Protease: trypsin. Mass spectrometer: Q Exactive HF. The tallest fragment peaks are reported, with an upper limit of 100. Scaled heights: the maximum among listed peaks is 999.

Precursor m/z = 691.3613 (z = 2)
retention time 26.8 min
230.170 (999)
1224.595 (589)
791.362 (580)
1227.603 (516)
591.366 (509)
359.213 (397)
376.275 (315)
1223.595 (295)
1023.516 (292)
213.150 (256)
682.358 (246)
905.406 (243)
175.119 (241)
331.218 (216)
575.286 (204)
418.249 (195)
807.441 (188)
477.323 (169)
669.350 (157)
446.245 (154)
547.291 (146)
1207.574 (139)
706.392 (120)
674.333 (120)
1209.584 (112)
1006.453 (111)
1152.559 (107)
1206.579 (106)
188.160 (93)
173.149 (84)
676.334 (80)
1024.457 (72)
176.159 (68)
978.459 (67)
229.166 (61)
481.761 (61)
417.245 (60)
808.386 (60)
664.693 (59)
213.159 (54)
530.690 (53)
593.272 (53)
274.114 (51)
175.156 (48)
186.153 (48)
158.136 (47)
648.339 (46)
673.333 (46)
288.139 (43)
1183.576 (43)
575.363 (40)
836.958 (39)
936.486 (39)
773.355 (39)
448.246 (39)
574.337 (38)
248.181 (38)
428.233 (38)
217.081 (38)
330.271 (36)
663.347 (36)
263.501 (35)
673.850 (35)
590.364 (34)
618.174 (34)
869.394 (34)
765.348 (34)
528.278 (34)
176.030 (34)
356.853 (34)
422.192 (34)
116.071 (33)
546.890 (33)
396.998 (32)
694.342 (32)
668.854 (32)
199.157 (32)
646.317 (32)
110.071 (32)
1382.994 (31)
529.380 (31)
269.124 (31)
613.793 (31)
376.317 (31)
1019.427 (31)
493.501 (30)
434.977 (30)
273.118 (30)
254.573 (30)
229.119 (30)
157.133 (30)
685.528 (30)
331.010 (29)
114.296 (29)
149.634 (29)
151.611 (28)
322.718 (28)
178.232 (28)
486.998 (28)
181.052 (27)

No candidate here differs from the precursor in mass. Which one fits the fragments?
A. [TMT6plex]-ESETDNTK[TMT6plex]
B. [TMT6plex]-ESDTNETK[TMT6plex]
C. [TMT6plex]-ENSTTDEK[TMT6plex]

Option A.

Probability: 0.99
Fragment assignments: 376.275 -> y1 | 477.323 -> y2 | 591.366 -> y3 | 706.392 -> y4 | 807.441 -> y5 | 936.486 -> y6 | 1023.516 -> y7 | 359.213 -> b1 | 446.245 -> b2 | 575.286 -> b3 | 676.334 -> b4 | 791.362 -> b5 | 905.406 -> b6 | 1006.453 -> b7 | 574.337 -> y3-NH3 | 428.233 -> b2-H2O | 773.355 -> b5-H2O | 331.218 -> a1 | 418.249 -> a2 | 547.291 -> a3 | 648.339 -> a4 | 978.459 -> a7 | 682.358 -> parent-H2O 2+ | 217.081 -> int. SE | 230.170 -> cleaved tag